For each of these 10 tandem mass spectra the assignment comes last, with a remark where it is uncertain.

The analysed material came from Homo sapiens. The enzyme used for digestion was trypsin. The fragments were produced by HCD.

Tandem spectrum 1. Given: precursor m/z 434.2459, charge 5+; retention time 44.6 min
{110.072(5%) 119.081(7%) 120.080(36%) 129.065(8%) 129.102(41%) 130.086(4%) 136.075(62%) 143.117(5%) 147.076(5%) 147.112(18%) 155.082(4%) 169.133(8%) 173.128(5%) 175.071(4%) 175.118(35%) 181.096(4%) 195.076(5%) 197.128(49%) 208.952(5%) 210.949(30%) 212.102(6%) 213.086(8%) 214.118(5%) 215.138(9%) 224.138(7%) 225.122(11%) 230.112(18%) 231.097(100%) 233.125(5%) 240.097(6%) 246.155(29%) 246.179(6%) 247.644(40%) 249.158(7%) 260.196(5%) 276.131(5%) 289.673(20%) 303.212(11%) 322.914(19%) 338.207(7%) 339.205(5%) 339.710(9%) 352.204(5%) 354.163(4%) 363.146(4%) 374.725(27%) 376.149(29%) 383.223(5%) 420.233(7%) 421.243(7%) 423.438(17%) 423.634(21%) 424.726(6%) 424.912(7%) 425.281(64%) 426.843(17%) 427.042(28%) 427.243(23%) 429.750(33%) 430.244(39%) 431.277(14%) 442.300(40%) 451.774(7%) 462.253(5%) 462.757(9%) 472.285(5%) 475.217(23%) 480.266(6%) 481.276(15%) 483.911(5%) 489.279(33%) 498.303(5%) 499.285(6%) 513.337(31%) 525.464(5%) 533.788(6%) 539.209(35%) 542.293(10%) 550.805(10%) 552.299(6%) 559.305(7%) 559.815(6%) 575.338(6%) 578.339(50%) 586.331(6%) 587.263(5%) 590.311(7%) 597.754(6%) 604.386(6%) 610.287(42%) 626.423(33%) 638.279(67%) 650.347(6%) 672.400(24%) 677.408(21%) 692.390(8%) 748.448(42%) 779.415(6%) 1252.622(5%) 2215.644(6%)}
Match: EQKLKLYQSATQAVFQKR isolated at M+1, probability 0.90
Fragment assignments: y1 175.118 | y2 303.212 | y3 431.277 | y4 578.339 | y4^2 289.673 | y5 677.408 | y5^2 339.205 | y6 748.448 | y6^2 374.725 | y8^2 489.279 | b4 499.285 | b9^2 559.815 | y7-17^2 430.244 | y10-18^2 559.305 | b2-18 240.097 | b4-18 481.276 | b9-18^2 550.805 | b10-18^2 586.331 | a2 230.112 | F immonium 120.080 | Y immonium 136.075 | y5^2+i 339.710

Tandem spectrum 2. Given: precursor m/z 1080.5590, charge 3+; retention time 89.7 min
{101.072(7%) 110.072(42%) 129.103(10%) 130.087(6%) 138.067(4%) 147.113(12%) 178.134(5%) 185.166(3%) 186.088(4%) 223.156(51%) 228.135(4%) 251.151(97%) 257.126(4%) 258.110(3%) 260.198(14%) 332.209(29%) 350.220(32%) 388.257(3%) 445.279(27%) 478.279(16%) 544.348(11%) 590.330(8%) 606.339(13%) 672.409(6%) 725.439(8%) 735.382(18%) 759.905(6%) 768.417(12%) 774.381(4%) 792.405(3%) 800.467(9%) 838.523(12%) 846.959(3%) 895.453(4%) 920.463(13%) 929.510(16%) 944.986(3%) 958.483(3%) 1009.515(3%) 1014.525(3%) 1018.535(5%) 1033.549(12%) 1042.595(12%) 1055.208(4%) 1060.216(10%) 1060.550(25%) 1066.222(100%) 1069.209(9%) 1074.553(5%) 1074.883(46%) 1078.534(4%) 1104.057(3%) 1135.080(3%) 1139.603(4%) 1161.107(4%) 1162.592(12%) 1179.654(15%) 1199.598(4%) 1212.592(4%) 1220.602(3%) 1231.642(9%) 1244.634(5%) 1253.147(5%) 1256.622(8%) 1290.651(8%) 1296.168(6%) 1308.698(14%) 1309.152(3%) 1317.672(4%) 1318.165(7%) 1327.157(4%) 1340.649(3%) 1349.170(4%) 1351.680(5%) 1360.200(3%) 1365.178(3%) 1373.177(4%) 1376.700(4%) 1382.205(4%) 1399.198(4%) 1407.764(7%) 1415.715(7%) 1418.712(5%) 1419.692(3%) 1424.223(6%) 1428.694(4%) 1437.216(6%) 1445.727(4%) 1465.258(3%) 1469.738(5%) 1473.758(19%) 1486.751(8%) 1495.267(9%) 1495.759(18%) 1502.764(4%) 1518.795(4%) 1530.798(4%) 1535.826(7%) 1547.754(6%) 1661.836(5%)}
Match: HLVQQEGQLEQQER[Deamidated]QVEHLEQQVGQLK, probability 0.85; else HLVQQEGQLEQQERQ[Deamidated]VEHLEQQVGQLK, probability 0.10
Localization is not certain.
Fragment assignments (first sequence): y1 147.113 | y2 260.198 | y3 388.257 | y4 445.279 | y5 544.348 | y6 672.409 | y7 800.467 | y8 929.510 | y9 1042.595 | y10 1179.654 | y10^2 590.330 | y11 1308.698 | y12 1407.764 | y13 1535.826 | y13^2 768.417 | y14^2 846.959 | y18^2 1104.057 | y21^2 1253.147 | y22^2 1317.672 | y24^2 1445.727 | y25^2 1495.267 | b2 251.151 | b3 350.220 | b4 478.279 | b5 606.339 | b6 735.382 | b7 792.405 | b8 920.463 | b9 1033.549 | b10 1162.592 | b11 1290.651 | b12 1418.712 | b13 1547.754 | b13^2 774.381 | b20^2 1220.602 | y1-18 129.103 | y1-17 130.087 | y13-17 1518.795 | y13-17^2 759.905 | y21-17^2 1244.634 | y22-17^2 1309.152 | y23-17^2 1373.177 | y24-17^2 1437.216 | y25-17^2 1486.751 | b3-18 332.209 | a2 223.156 | p-18^3 1074.553 | p-17^3 1074.883 | int(GQ) 186.088 | int(VQ) 228.135 | int(QQ) 257.126 | int(QE) 258.110 | Q immonium 101.072 | H immonium 110.072 | y22^2+i 1318.165 | y25^2+i 1495.759

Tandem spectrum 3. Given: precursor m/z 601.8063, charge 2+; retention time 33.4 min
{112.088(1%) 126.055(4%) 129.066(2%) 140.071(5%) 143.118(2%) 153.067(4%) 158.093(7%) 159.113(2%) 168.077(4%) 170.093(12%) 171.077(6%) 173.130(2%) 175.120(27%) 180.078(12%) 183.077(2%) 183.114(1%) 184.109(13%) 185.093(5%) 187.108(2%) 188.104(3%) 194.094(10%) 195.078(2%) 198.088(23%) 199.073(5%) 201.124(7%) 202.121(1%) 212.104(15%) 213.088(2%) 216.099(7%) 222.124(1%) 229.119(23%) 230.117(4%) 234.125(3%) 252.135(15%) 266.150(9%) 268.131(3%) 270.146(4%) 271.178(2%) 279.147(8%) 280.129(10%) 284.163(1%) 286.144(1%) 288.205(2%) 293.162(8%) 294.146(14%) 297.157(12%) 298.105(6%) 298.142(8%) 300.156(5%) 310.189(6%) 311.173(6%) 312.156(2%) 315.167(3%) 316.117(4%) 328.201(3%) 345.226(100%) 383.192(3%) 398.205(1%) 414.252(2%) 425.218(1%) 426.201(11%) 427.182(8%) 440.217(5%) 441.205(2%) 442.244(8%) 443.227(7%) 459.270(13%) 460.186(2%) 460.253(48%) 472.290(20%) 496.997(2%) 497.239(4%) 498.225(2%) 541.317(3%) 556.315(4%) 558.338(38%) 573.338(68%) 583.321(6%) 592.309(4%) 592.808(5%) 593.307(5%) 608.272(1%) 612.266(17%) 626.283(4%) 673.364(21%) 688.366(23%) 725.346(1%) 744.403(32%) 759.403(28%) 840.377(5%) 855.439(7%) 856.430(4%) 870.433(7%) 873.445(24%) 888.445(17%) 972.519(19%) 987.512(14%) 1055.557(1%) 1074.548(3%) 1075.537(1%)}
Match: QTVEADVNGLR isolated at M+1, probability 0.90
Fragment assignments: y1 175.120 | y2 288.205 | y3 345.226 | y4 459.270 | y5 558.338 | y6 673.364 | y7 744.403 | y8 873.445 | y9 972.519 | b2 230.117 | y1-17 158.093 | y2-17 271.178 | y3-17 328.201 | y4-17 442.244 | y5-17 541.317 | y8-18 855.439 | y10-18 1055.557 | b2-18 212.104 | b2-17 213.088 | b3-18 311.173 | b3-17 312.156 | b4-18 440.217 | b6-18 626.283 | b7-18 725.346 | b8-17 840.377 | a2 202.121 | p-18^2 592.309 | p-17^2 592.808 | int(EAD-18) 298.105 | int(VEA) 300.156 | int(EAD) 316.117 | R-17 immonium 112.088 | p-17^2+i 593.307

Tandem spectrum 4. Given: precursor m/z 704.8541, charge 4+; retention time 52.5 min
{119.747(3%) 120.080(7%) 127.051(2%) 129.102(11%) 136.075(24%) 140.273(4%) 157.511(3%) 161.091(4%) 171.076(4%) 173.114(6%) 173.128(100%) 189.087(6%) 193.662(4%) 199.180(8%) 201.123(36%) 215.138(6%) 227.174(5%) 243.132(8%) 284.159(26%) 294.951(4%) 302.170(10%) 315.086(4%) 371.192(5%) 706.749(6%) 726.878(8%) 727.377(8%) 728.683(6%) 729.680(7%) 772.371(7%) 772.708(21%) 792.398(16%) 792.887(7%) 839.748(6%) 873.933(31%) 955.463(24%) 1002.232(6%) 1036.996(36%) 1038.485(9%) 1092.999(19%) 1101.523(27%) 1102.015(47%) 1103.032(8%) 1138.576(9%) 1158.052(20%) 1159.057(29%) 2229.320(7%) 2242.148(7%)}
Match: SLTSIIEYYYMWKTTDRYVQQK, probability 0.90
Fragment assignments: y9 1138.576 | y11^2 726.878 | y12^2 792.398 | y13^2 873.933 | y14^2 955.463 | y15^2 1036.996 | y16^2 1101.523 | b2 201.123 | b3 302.170 | b18^2 1158.052 | b18^3 772.371 | y1-18 129.102 | y16-17^2 1092.999 | b3-18 284.159 | b4-18 371.192 | a2 173.128 | int(TS-28) 161.091 | int(TS-18) 171.076 | int(TS) 189.087 | int(II-28) 199.180 | int(LT) 215.138 | int(II) 227.174 | int(IE) 243.132 | Y immonium 136.075 | y11^2+i 727.377 | y16^2+i 1102.015

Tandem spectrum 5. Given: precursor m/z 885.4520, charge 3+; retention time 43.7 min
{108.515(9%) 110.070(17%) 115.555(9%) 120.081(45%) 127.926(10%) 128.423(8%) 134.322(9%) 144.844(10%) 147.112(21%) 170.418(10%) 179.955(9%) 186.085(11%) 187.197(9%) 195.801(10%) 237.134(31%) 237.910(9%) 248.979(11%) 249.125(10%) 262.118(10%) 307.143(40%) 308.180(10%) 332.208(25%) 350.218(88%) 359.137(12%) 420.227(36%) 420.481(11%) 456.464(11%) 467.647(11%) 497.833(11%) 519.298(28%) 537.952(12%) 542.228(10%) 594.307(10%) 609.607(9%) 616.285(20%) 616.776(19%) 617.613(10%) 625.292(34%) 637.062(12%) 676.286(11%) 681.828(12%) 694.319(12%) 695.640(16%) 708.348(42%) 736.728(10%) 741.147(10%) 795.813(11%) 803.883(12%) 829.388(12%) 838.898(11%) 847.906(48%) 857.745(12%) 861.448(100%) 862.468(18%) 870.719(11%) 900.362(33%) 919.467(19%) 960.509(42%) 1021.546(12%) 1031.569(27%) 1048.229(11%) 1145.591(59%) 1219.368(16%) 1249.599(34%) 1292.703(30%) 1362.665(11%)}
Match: HVIPMN[Deamidated]PNTDDLFKAVGDGIVLC[Carbamidomethyl]K, probability 0.40; else HVIPMNPN[Deamidated]TDDLFKAVGDGIVLC[Carbamidomethyl]K, probability 0.30; else HVIPMNPNTDDLFKAVGDGIVLC[Carbamidomethyl]K isolated at M+1, probability 0.20
Fragment assignments (first sequence): y1 147.112 | y2 307.143 | y3 420.227 | y4 519.298 | y8 861.448 | y9 960.509 | b2 237.134 | b3 350.218 | b15^2 847.906 | y5-17^2 308.180 | b3-18 332.208 | b14-17^2 803.883 | b15-18^2 838.898 | H immonium 110.070 | F immonium 120.081

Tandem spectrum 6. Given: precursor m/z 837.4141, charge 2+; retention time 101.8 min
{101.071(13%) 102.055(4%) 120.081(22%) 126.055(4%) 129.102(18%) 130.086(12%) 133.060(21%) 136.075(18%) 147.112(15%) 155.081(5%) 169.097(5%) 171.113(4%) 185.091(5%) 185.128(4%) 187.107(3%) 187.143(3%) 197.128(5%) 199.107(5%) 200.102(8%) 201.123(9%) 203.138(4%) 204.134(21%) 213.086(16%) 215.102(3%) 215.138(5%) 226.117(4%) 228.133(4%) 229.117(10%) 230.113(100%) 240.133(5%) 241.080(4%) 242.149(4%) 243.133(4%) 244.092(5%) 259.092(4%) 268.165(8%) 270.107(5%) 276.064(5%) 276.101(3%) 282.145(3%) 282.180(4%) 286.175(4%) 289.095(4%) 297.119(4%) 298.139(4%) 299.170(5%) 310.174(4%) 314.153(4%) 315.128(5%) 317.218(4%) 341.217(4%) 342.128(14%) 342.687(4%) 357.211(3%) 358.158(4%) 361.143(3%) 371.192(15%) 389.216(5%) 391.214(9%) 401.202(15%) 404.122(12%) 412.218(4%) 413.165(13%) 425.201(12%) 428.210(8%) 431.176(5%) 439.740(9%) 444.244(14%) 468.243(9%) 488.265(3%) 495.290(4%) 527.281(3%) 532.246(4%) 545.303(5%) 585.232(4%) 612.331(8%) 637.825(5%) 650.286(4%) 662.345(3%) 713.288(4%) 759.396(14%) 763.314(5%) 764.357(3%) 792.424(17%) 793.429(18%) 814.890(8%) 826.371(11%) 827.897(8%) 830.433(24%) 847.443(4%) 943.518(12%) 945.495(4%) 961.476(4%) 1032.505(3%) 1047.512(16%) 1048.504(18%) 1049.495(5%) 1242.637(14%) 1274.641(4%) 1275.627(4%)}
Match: Q[Deamidated]VVDC[Carbamidomethyl]QLADVNNIGK, probability 0.98
Fragment assignments: y1 147.112 | y2 204.134 | y3 317.218 | y5 545.303 | y7 759.396 | y8 830.433 | y9 943.518 | b2 229.117 | y1-18 129.102 | y1-17 130.086 | y2-17 187.107 | y10-18^2 527.281 | b3-18 310.174 | b4-18 425.201 | b5-18 585.232 | b6-18 713.288 | b7-18 826.371 | a1 102.055 | a2 201.123 | int(DC[Carbamidomethyl]Q) 404.122 | int(QLAD) 428.210 | Q immonium 101.071

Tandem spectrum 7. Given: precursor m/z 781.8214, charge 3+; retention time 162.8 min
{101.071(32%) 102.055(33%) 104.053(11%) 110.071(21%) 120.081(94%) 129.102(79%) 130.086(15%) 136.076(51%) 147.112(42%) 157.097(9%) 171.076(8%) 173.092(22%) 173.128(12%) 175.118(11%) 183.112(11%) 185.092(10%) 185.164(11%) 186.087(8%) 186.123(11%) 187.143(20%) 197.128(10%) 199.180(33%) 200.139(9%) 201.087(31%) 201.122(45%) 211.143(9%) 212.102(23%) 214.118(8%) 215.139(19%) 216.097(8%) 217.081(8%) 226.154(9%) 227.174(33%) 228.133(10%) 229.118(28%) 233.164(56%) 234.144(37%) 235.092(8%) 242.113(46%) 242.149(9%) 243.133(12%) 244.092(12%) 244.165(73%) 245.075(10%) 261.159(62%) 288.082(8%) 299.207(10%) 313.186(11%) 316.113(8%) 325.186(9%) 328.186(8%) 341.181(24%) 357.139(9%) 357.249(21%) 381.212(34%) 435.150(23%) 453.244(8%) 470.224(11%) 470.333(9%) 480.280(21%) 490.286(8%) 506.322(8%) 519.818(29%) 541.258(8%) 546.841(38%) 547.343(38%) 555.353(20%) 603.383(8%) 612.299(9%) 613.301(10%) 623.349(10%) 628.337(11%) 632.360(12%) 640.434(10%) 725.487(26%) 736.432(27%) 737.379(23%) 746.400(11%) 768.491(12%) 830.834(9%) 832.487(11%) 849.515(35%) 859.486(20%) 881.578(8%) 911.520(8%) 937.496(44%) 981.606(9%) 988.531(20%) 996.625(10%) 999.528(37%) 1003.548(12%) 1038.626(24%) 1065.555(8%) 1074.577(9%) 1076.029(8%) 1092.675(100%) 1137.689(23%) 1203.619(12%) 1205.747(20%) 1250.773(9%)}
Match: LLGKVTIAQGGVLPNIQAVLLPK isolated at M+1, probability 0.90
Fragment assignments: y1 147.112 | y2 244.165 | y3 357.249 | y4 470.333 | y6 640.434 | y7 768.491 | y8 881.578 | y10 1092.675 | y10^2 546.841 | y11 1205.747 | y11^2 603.383 | b2 227.174 | b7 725.487 | b10 981.606 | b11 1038.626 | b11^2 519.818 | b12 1137.689 | b13 1250.773 | y1-18 129.102 | y1-17 130.086 | y2-18 226.154 | a2 199.180 | int(GGV) 214.118 | int(LGK) 299.207 | int(IAQ) 313.186 | int(LPN) 325.186 | int(PNIQ) 453.244 | int(PNIQAV) 623.349 | Q immonium 101.071 | y10^2+i 547.343

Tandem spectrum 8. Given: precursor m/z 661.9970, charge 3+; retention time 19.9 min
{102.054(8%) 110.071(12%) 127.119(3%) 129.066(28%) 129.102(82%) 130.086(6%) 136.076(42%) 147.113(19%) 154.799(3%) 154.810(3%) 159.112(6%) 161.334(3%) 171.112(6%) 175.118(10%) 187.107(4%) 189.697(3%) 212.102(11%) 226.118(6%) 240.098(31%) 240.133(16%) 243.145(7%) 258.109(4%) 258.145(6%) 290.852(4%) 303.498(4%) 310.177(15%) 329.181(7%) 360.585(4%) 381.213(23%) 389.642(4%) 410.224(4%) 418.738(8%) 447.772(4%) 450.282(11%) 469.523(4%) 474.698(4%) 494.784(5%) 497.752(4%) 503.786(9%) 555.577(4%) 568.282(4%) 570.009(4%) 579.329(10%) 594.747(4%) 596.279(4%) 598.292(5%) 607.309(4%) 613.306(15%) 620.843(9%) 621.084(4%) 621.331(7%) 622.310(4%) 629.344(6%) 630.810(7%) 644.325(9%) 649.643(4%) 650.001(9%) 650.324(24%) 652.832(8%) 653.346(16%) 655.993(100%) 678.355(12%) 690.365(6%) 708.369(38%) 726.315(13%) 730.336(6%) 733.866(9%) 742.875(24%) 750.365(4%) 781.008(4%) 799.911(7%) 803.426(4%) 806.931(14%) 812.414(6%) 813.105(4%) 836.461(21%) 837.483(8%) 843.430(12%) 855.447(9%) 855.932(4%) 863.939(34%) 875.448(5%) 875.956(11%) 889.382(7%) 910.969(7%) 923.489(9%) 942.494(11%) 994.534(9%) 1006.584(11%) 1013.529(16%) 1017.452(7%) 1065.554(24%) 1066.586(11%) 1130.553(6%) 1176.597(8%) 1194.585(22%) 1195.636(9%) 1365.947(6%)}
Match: [Acetyl]-SQNKEDYAGLKEEFRK, probability 0.99
Fragment assignments: y1 147.113 | y3 450.282 | y4 579.329 | y5 708.369 | y6 836.461 | y6^2 418.738 | y8 1006.584 | y8^2 503.786 | y10^2 620.843 | y11^2 678.355 | y12^2 742.875 | y13^2 806.931 | y14^2 863.939 | b2 258.109 | y1-18 129.102 | y1-17 130.086 | y5-18 690.365 | y6-17^2 410.224 | y8-18^2 494.784 | y12-18^2 733.866 | b2-18 240.098 | b6-18 726.315 | b7-18 889.382 | a1 102.054 | p-18^3 655.993 | int(AG) 129.066 | int(GL) 171.112 | int(KE-18) 240.133 | int(NK) 243.145 | int(KE) 258.145 | Y immonium 136.076

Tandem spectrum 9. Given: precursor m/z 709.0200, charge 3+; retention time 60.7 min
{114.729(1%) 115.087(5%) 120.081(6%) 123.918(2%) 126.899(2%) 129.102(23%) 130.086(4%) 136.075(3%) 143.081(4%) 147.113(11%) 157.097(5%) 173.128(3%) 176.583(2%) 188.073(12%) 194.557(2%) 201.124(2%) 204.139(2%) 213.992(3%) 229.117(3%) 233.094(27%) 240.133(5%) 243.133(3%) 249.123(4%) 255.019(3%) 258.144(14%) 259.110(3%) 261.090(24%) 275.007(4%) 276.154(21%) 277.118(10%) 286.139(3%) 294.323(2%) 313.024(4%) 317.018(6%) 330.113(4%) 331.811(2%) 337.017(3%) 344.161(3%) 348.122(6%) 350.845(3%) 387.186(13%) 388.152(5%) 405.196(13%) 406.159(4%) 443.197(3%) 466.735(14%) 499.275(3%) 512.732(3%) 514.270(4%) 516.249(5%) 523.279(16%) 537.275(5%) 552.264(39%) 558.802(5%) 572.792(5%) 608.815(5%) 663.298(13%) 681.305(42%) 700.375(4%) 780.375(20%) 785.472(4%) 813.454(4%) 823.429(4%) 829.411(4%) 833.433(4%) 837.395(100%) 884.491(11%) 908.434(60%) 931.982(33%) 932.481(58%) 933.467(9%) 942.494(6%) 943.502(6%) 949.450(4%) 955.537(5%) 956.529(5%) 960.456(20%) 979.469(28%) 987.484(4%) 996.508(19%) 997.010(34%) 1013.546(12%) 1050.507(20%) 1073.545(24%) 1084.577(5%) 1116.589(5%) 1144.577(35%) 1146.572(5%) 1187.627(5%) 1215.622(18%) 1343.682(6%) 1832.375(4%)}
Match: [Acetyl]-M[Oxidation]ESTRWLLAAAGVEFEEK, probability 0.90
Fragment assignments: y1 147.113 | y2 276.154 | y3 405.196 | y4 552.264 | y5 681.305 | y6 780.375 | y7 837.395 | y8 908.434 | y9 979.469 | y10 1050.507 | y1-18 129.102 | y1-17 130.086 | y2-18 258.144 | y3-18 387.186 | y5-18 663.298 | int(GVE) 286.139 | int(EFE) 406.159 | F immonium 120.081

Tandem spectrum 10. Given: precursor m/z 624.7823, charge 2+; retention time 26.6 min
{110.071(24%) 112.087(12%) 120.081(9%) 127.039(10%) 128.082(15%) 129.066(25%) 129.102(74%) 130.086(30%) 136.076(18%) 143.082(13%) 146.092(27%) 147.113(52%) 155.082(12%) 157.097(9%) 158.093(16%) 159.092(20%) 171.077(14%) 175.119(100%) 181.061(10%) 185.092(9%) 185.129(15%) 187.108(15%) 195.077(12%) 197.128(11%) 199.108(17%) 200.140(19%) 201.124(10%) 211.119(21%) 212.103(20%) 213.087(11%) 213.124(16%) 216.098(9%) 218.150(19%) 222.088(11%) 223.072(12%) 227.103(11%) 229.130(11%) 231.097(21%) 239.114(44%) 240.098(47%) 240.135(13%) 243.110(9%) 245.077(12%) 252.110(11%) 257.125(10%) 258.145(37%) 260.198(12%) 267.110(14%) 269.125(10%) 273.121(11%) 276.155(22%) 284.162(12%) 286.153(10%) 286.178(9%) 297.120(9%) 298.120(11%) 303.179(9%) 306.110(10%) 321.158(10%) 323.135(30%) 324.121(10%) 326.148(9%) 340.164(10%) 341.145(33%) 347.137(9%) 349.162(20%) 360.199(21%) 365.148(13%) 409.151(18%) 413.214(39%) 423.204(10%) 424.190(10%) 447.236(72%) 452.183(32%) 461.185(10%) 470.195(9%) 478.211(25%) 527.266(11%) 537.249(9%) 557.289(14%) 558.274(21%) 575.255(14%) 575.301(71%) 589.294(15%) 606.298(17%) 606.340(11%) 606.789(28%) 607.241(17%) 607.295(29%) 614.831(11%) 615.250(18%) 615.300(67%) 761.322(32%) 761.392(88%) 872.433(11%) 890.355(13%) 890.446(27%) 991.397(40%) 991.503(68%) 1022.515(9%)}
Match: QQTEWQ[Deamidated]SGQR, probability 0.65; else QQTEWQSGQR isolated at M+1, probability 0.25; else Q[Deamidated]QTEWQSGQR, probability 0.05
Fragment assignments (first sequence): y1 175.119 | y2 303.179 | y3 360.199 | y4 447.236 | b2 257.125 | y1-17 158.093 | y2-17 286.153 | b2-18 239.114 | b2-17 240.098 | b3-18 340.164 | b3-17 341.145 | b4-17 470.195 | a2 229.130 | R-17 immonium 112.087 | W immonium 159.092